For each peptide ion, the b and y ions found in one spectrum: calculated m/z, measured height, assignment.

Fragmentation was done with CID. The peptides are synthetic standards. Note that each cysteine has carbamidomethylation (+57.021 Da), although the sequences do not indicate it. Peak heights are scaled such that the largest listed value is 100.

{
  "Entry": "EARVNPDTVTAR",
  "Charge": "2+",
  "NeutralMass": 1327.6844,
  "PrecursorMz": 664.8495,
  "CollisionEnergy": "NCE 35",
  "mz": [347.204,357.188,442.217,446.272,456.257,542.275,547.320,564.810,570.299,600.328,759.400,782.379,873.442,883.427,972.511,982.495,1083.543,1154.580],
  "height": [2,5,2,2,1,1,76,3,5,100,19,58,10,3,10,6,2,11],
  "annotation": ["y3","b3","b8 2+","y4","b4","b10 2+","y5","y10 2+","b5","y11 2+","y7","b7","y8","b8","y9","b9","b10","b11"]
}

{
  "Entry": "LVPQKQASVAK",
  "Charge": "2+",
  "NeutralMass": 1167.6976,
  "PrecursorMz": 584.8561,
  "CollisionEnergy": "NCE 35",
  "mz": [213.160,478.780,528.314,731.441,956.552],
  "height": [1,100,1,2,10],
  "annotation": ["b2","y9 2+","y10 2+","y7","y9"]
}

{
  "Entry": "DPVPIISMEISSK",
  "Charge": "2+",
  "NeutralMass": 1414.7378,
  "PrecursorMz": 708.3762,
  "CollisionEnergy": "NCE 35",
  "mz": [312.155,391.192,434.261,504.276,522.292,552.802,563.304,602.336,635.376,650.863,694.344,722.408,781.376,894.460,982.491,1007.544,1095.575,1104.597],
  "height": [21,3,3,2,3,27,5,17,8,5,6,2,9,6,2,3,3,100],
  "annotation": ["b3","y7 2+","y4","y9 2+","b5","y10 2+","y5","y11 2+","b6","y12 2+","y6","b7","y7","y8","b9","y9","b10","y10"]
}

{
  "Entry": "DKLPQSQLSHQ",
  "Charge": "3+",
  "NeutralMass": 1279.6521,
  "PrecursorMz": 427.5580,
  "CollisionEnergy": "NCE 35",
  "mz": [147.076,227.637,242.629,244.129,284.135,291.666,306.659,335.182,350.175,357.213,371.167,399.211,414.204,454.266,455.753,462.730,484.251,499.269,519.272,567.799,582.325,583.320,612.310,669.357,699.342,797.415],
  "height": [12,7,10,27,8,35,11,18,23,26,56,54,3,19,57,87,61,12,100,41,19,9,15,6,25,7],
  "annotation": ["y1","b4 2+","y4 2+","b2","y2","b5 2+","y5 2+","b6 2+","y6 2+","b3","y3","b7 2+","y7 2+","b4","b8 2+","y8 2+","y4","b9 2+","y9 2+","b10 2+","b5","y10 2+","y5","b6","y6","b7"]
}

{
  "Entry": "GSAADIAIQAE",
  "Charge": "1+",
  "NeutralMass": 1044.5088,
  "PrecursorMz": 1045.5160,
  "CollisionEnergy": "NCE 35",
  "mz": [402.162,460.240,515.246,531.277,586.283,644.361,699.367,759.388,827.426,898.463],
  "height": [2,4,16,6,33,2,79,2,63,100],
  "annotation": ["b5","y4","b6","y5","b7","y6","b8","y7","b9","b10"]
}

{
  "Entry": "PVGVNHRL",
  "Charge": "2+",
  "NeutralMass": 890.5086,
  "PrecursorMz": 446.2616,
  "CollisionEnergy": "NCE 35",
  "mz": [197.128,254.150,270.156,288.203,319.690,348.201,353.218,380.714,397.735,425.262,467.261,539.305,604.320,638.373,695.395,760.421,794.463],
  "height": [20,8,2,4,1,45,13,24,31,10,2,37,3,6,100,2,8],
  "annotation": ["b2","b3","y4 2+","y2","y5 2+","y6 2+","b4","b7 2+","y7 2+","y3","b5","y4","b6","y5","y6","b7","y7"]
}

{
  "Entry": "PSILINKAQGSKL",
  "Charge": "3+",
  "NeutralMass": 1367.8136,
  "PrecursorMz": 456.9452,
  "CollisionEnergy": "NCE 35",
  "mz": [185.092,260.197,298.176,302.177,366.224,383.745,404.250,411.260,419.263,423.246,479.788,483.293,524.344,532.309,536.330,555.319,592.872,603.346,619.367,636.388,638.387,731.441,766.482,845.484,958.568],
  "height": [12,2,11,2,4,2,11,16,21,19,43,2,6,7,58,2,100,11,13,85,4,2,3,5,2],
  "annotation": ["b2","y2","b3","y6 2+","y7 2+","b7 2+","y4","b4","b8 2+","y8 2+","y9 2+","b9 2+","b5","y5","y10 2+","b11 2+","y11 2+","y6","b12 2+","y12 2+","b6","y7","b7","y8","y9"]
}

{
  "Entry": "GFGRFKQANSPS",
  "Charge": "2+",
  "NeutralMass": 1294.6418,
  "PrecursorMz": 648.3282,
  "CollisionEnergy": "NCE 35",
  "mz": [203.103,290.135,347.195,366.188,404.178,411.224,418.220,439.722,446.743,475.215,503.764,517.773,546.283,547.281,565.288,595.807,603.273,693.383,731.368,821.442,878.437,892.479,1006.522,1034.538,1091.559,1093.554],
  "height": [52,31,3,7,34,7,24,14,3,10,28,21,31,100,41,86,72,90,14,69,10,62,69,14,17,97],
  "annotation": ["y2","y3","b6 2+","y7 2+","y4","b7 2+","b4","y8 2+","b8 2+","y5","b9 2+","y9 2+","y10 2+","b10 2+","b5","b11 2+","y6","b6","y7","b7","y8","b8","b9","y9","y10","b10"]
}

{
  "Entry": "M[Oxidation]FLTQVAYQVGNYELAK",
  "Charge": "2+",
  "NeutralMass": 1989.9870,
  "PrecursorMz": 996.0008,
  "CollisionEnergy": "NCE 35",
  "mz": [295.111,331.234,408.195,460.277,509.243,511.269,623.340,628.320,637.301,736.370,737.383,792.407,794.404,807.407,848.949,893.473,970.470,1021.531,1098.529,1184.595,1197.597,1254.619,1255.632,1354.700,1368.662,1482.759,1531.725,1583.806,1660.768,1696.891,1773.852,1844.889],
  "height": [3,4,14,9,7,2,14,1,8,28,30,1,100,21,2,47,24,43,24,69,56,13,97,29,8,14,9,19,7,3,6,6],
  "annotation": ["b2","y3","b3","y4","b4","y9 2+","y5","y11 2+","b5","b6","y6","y14 2+","y7","b7","y15 2+","y8","b8","y9","b9","y10","b10","b11","y11","y12","b12","y13","b13","y14","b14","y15","b15","b16"]
}